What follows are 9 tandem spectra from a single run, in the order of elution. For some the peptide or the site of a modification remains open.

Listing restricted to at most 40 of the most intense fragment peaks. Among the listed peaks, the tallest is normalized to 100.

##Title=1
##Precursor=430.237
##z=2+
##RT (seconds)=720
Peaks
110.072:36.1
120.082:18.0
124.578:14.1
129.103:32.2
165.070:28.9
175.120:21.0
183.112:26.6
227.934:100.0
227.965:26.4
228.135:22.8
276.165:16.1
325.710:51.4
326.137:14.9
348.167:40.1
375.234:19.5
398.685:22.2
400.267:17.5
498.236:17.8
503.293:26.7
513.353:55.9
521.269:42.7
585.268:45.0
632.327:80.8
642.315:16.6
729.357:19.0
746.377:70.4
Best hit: not identified

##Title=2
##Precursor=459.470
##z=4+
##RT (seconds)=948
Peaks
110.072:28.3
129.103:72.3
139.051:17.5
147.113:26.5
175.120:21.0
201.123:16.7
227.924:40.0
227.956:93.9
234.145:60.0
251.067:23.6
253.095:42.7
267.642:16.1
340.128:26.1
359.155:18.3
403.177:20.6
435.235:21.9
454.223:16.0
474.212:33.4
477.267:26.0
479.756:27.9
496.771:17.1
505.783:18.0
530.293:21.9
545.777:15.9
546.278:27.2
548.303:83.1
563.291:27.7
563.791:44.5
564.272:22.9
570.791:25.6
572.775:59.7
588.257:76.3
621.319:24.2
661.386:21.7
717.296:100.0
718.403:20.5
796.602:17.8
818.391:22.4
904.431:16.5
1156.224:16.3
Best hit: unassigned
Seems to contain ions of: RDMANEIAKDSK, charge 3, m/z 459.90; its peaks: y1 147.113, y2 234.145, b3 403.177, b4 474.212, y4 477.267, y5 548.303, b5 588.257, y6 661.386, b6 717.296

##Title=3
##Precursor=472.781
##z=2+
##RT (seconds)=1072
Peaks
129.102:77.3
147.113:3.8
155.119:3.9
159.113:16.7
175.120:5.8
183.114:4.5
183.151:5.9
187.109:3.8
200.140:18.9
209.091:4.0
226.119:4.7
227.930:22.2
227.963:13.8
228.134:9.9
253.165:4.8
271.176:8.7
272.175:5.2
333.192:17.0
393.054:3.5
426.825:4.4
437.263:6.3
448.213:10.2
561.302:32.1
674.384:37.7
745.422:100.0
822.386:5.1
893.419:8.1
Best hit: AKAILDASR
Probability correct: 98%
Mods: none
Theoretical neutral mass: 943.5451 Da
Matched intensity: 56%
Ion assignments:
y7	745.422
y6	674.384
y5	561.302
b2	200.140
y3	333.192
y4	448.213
b3	271.176
y8²⁺	437.263
y1	175.120
b3-H2O	253.165
b2-NH3	183.114

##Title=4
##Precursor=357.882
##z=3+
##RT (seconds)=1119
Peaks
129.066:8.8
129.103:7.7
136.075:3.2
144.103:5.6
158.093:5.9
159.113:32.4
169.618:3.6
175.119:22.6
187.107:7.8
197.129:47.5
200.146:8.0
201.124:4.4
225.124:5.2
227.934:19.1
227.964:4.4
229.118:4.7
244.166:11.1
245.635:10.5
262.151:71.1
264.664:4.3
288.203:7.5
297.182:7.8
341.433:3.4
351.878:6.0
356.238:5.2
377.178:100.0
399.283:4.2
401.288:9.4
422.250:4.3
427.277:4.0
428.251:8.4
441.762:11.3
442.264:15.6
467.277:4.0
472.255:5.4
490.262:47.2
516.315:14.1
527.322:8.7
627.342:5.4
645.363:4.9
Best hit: RKAAEDLLR
Probability correct: 95%
Mods: none
Theoretical neutral mass: 1070.6196 Da
Matched intensity: 16%
Ion assignments:
y1	175.119
y4	516.315
y3	401.288
y2	288.203
prec-H2O³⁺	351.878
y1-NH3	158.093
y5-H2O	627.342
b3	356.238
y5	645.363
a4	399.283
b4	427.277
b3-H2O²⁺	169.618

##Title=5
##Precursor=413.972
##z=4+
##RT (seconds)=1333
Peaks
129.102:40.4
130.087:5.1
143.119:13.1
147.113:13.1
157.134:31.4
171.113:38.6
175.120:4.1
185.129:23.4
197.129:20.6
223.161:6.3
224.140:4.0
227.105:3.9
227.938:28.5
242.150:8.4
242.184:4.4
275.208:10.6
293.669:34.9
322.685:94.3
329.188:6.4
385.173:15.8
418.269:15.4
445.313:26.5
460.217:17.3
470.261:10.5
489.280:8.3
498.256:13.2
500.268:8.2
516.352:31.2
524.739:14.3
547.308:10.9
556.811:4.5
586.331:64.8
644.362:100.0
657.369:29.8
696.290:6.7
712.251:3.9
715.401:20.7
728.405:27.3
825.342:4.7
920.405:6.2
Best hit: QLLSHDENEAAGLKK
Probability correct: 90%
Mods: none
Theoretical neutral mass: 1651.8529 Da
Matched intensity: 22%
Ion assignments:
y1-H2O	129.102
y5	516.352
y4	445.313
b8-H2O²⁺	460.217
b9-H2O²⁺	524.739
y1	147.113
y2	275.208
b2	242.150
y4²⁺	223.161
b8-NH3	920.405
y1-NH3	130.087
b2-H2O	224.140

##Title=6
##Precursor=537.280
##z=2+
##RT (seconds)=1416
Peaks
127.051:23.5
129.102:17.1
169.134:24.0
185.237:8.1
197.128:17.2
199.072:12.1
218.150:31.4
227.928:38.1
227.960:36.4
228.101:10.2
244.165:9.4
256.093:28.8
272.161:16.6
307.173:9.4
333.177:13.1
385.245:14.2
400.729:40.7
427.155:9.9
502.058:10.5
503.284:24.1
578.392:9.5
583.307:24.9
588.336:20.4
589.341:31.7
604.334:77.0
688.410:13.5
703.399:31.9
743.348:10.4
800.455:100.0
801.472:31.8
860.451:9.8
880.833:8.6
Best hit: unidentified

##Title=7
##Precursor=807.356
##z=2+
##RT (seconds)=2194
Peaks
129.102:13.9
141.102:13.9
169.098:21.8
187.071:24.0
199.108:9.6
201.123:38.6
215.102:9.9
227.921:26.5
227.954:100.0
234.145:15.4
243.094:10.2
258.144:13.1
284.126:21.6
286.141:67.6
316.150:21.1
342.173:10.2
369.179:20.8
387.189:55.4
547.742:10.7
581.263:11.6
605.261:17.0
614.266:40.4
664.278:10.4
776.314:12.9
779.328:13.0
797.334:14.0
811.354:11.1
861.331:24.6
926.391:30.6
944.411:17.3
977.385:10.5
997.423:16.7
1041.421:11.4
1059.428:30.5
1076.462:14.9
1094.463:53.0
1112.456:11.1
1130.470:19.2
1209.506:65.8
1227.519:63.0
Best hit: no confident match

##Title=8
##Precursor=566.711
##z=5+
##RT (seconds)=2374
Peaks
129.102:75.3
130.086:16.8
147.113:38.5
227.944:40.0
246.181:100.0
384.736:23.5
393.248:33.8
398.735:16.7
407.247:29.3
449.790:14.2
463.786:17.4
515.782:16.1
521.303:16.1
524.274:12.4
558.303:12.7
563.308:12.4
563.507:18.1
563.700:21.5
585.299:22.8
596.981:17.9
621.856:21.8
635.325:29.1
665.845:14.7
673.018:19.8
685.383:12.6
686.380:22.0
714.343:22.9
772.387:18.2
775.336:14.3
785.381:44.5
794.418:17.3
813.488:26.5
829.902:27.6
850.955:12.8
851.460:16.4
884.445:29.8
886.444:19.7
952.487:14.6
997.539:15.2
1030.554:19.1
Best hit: no confident match

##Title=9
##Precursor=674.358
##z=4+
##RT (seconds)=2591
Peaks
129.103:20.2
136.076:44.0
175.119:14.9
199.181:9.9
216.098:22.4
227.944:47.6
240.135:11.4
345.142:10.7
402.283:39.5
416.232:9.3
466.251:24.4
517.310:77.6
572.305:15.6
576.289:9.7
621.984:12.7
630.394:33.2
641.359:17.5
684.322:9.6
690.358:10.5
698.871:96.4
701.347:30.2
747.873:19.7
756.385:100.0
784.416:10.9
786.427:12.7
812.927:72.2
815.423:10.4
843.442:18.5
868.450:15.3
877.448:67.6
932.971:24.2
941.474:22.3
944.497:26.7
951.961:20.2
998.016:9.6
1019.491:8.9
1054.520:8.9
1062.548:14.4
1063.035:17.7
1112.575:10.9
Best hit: unassigned

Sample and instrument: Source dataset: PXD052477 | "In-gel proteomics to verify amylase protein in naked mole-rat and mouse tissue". The study's record names Mus musculus and Heterocephalus glaber. The sample: extract: in-gel tryptic digest. Enzyme used for proteolysis: trypsin. The peptide ions were fragmented by HCD; the mass spectrometer was Orbitrap Exploris 480.